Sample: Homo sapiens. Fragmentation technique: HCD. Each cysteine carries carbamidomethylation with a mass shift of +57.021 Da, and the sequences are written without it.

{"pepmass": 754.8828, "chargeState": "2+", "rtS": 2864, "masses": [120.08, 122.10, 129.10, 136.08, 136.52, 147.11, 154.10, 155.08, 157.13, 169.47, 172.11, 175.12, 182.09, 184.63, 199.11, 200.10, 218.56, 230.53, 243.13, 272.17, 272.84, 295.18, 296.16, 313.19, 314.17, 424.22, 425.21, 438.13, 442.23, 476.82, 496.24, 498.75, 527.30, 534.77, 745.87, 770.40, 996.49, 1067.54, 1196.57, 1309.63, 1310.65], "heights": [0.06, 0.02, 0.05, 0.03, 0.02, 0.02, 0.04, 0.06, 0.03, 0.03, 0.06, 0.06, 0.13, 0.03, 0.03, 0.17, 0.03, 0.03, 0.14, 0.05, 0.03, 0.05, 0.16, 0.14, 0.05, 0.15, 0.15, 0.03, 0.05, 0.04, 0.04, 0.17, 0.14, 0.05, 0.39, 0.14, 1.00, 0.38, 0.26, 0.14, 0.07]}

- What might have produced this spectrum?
  QALEAPEGWGPTPR (confidence 0.99)

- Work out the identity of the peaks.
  {"155.08": "int GP", "172.11": "a2", "175.12": "y1", "182.09": "b2-H2O", "199.11": "int PT", "200.10": "b2", "243.13": "int LE", "272.17": "y2", "295.18": "b3-H2O", "296.16": "b3-NH3", "313.19": "b3", "314.17": "int ALE", "424.22": "b4-H2O", "425.21": "b4-NH3", "442.23": "b4", "496.24": "b5-NH3", "498.75": "y9^2", "527.30": "y5", "745.87": "parent-H2O^2", "770.40": "y7", "996.49": "y9", "1067.54": "y10", "1196.57": "y11"}

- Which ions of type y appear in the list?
  y1, y2, y5, y7, y9, y10 and y11.